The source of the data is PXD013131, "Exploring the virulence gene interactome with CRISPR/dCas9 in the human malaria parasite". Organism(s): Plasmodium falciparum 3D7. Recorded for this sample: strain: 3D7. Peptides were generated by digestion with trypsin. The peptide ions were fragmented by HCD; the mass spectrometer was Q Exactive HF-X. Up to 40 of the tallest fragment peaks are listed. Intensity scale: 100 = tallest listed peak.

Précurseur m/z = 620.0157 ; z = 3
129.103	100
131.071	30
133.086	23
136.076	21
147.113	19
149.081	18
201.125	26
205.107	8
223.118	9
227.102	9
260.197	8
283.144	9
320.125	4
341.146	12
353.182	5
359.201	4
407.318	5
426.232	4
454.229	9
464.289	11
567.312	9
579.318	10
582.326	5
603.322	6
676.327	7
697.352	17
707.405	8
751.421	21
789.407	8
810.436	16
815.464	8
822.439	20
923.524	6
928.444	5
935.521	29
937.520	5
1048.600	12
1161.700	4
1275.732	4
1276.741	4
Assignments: 129.103 y1-H2O, 147.113 y1, 201.125 a2, 227.102 internal-PE, 260.197 y2, 320.125 internal-DGF, 341.146 internal-PEN, 454.229 internal-PENL, 464.289 y4, 567.312 b10-H2O++, 579.318 y5, 697.352 b6, 707.405 y6, 751.421 y13++, 810.436 b7, 815.464 y14++, 822.439 y7, 923.524 b8, 935.521 y8, 1048.600 y9, 1161.700 y10, 1275.732 y11, 1276.741 y11 13C
Best candidate: DLKPENLLLDKDGFIK
Match probability: 0.99
Molecular formula: C85H140N20O26
Precursor error: +0.3 ppm
Share of listed intensity explained: 68%
Cleavages seen: 12 of 15
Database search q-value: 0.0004
Species: Plasmodium falciparum